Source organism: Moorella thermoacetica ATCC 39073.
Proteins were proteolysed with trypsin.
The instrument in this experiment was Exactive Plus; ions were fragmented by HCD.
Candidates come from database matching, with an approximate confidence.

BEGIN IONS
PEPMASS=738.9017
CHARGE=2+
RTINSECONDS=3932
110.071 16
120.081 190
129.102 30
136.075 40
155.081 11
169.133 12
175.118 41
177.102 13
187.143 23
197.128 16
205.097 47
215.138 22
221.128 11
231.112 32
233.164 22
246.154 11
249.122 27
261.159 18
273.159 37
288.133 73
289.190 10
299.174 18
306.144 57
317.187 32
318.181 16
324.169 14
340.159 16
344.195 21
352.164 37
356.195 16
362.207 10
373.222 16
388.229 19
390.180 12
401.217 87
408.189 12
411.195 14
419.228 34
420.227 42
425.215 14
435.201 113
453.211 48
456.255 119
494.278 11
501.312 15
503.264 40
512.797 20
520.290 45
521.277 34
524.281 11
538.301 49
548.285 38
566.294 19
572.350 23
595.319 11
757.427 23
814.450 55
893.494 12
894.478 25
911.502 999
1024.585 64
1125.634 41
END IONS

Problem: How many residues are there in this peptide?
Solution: A total of 15 residues.

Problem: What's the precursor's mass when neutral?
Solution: 1475.789 Da, found by subtracting 1.00728 from the m/z and multiplying the difference by 2.

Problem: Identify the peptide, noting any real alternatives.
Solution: FGFTLPGGQALAAAR 99%

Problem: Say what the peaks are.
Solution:
- 120.081: imm. F
- 155.081: int. PG
- 175.118: y1
- 177.102: a2
- 187.143: int. TL-CO
- 197.128: int. TL-H2O
- 205.097: b2
- 215.138: int. TL
- 221.128: int. FT-CO
- 231.112: int. FT-H2O
- 246.154: y2
- 249.122: int. FT
- 288.133: int. GFT-H2O
- 306.144: int. GFT
- 324.169: a3
- 340.159: int. PGGQ
- 344.195: int. FTL-H2O
- 352.164: b3
- 362.207: int. FTL
- 388.229: y4
- 411.195: int. PGGQA
- 419.228: int. GFTL
- 425.215: a4
- 435.201: b4-H2O
- 453.211: b4
- 456.255: y10^2
- 501.312: y5
- 512.797: y11^2
- 524.281: int. PGGQAL
- 538.301: a5
- 548.285: b5-H2O
- 566.294: b5
- 572.350: y6
- 757.427: y8
- 814.450: y9
- 894.478: y10-NH3
- 911.502: y10
- 1024.585: y11
- 1125.634: y12